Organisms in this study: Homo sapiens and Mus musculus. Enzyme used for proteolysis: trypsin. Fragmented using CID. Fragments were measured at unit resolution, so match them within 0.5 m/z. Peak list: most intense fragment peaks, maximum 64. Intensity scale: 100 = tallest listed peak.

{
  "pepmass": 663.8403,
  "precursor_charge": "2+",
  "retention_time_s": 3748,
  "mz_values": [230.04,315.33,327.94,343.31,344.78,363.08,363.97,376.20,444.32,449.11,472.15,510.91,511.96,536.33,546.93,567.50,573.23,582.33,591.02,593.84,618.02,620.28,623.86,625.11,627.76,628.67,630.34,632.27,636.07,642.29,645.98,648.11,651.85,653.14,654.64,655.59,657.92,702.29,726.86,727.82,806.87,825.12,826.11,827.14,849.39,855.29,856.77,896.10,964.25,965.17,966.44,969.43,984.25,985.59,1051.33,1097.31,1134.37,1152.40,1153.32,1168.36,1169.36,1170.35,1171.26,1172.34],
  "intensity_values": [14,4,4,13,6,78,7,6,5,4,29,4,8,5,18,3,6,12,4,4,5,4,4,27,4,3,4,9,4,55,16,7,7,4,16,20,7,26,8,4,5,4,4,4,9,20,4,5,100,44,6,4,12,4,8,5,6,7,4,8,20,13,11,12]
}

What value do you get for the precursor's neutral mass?
1325.666 Da, calculated as (m/z − 1.00728) × 2.

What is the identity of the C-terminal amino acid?
That is arginine (R).

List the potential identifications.
[TMT6plex]-LETEFDSTR - almost certain

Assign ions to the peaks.
343.31 [b1+], 363.08 [y3+], 363.97 [y3+ isotope], 444.32 [a2+], 472.15 [b2+], 573.23 [b3+], 625.11 [y5+], 654.64 [p-H2O++], 702.29 [b4+], 849.39 [b5+], 855.29 [y7+], 964.25 [b6+], 965.17 [b6+ isotope], 984.25 [y8+], 1051.33 [b7+], 1134.37 [b8-H2O+], 1152.40 [b8+], 1153.32 [b8+ isotope]